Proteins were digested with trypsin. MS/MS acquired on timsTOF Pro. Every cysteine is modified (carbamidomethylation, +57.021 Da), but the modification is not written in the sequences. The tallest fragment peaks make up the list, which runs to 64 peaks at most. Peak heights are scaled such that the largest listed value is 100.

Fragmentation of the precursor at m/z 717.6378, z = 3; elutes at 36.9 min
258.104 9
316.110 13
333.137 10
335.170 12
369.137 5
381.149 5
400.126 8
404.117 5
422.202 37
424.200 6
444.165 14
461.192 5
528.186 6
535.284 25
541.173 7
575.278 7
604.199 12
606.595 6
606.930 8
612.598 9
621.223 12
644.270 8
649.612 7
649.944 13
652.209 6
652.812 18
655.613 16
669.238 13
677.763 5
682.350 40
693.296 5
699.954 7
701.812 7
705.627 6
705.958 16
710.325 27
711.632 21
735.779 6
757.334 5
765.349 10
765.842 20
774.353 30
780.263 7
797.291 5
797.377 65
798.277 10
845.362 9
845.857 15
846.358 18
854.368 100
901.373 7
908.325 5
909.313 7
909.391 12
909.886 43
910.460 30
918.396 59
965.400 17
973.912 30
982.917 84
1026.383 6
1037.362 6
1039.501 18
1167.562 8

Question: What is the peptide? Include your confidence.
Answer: GEEQCQDHQELDFISGMK [0.99]

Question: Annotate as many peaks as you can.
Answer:
258.104  int. EQ
316.110  b3
335.170  y3
381.149  int. QDH
404.117  int. CQD
422.202  y4
444.165  b4
535.284  y5
541.173  int. CQDH
575.278  y10-H2O(2+)
604.199  b5
612.598  y15(3+)
621.223  b10(2+)
652.812  y11(2+)
655.613  y16(3+)
677.763  b11(2+)
682.350  y6
701.812  y12-NH3(2+)
710.325  y12(2+)
711.632  parent-H2O(3+)
765.349  y13-H2O(2+)
765.842  y13-NH3(2+)
774.353  y13(2+)
797.377  y7
845.362  y14-H2O(2+)
845.857  y14-NH3(2+)
846.358  y14-NH3(2+)+i
854.368  y14(2+)
909.391  y15-H2O(2+)
909.886  y15-NH3(2+)
910.460  y8
918.396  y15(2+)
973.912  y16-H2O(2+)
982.917  y16(2+)
1039.501  y9
1167.562  y10